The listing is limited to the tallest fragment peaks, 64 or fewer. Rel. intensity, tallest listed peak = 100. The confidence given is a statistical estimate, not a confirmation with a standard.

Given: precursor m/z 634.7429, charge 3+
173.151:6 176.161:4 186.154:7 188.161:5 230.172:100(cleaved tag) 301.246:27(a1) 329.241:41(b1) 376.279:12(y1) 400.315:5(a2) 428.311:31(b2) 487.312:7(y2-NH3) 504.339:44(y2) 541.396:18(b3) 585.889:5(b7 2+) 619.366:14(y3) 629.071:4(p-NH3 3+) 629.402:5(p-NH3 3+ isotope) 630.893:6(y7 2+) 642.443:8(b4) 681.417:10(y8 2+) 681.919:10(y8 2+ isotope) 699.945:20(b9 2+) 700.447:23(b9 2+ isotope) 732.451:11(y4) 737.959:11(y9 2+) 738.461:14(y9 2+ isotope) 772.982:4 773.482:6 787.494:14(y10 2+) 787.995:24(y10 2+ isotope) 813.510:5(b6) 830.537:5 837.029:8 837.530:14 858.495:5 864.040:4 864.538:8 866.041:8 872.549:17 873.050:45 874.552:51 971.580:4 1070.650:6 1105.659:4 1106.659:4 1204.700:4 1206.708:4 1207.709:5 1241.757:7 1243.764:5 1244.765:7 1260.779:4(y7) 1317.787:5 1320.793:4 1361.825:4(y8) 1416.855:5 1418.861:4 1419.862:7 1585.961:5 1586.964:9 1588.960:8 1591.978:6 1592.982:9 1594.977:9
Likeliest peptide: [TMT6plex]-VVLTGNK[TMT6plex]LDQK[TMT6plex] (99%)
PTMs: a TMT 6/10/11-plex tag on the N-terminus, a TMT 6/10/11-plex tag on K7 and a TMT 6/10/11-plex tag on K11
Calculated mass: 1901.1918 Da
Backbone bonds with an ion: 9 of 10
Protein match: Large ribosomal subunit protein uL13 (rplM, B8FW04)
Neutral mass: 1901.207 Da
Order taken from the database: G5-N6

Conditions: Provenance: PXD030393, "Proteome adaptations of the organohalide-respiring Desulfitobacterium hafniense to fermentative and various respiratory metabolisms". Species sampled: Desulfitobacterium hafniense DCB-2. Sample conditions: strain: DCB-2; material: cells; extract: OFF-Gel peptide fraction; fraction: 11. Digestion: trypsin. For these measurements the instrument was Orbitrap Fusion Lumos and fragmentation was done by HCD.